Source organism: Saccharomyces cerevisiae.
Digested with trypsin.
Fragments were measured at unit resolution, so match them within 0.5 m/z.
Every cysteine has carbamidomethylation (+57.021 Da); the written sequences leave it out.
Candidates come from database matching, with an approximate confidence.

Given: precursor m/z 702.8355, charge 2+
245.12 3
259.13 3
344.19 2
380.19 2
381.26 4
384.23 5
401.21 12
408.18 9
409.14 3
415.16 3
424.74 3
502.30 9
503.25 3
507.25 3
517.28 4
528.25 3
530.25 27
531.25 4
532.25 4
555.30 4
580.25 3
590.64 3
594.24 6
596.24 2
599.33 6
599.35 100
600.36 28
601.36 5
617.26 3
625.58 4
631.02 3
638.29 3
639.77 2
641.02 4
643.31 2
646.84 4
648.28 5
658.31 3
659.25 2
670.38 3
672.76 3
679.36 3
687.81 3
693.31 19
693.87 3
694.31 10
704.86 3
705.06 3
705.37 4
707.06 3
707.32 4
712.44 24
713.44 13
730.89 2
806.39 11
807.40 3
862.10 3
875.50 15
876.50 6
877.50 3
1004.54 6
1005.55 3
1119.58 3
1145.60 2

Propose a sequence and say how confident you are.
1) DAVDEYIPTPER (99%)

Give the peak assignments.
401.21 b4+ or y3+ | 502.30 y4+ | 503.25 y4+ isotope | 530.25 b5+ | 531.25 b5+ isotope | 599.35 y5+ | 600.36 y5+ isotope | 693.31 b6+ | 693.87 precursor-H2O++ | 712.44 y6+ | 713.44 y6+ isotope | 806.39 b7+ | 807.40 b7+ isotope | 875.50 y7+ | 876.50 y7+ isotope | 1119.58 y9+

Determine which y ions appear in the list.
y4, y5, y6, y7 and y9.

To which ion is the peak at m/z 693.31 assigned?
The peak at m/z 693.31 is the ion b6+, which here means the first 6 residues (DAVDEY), charge 1+.

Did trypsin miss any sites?
No missed cleavages.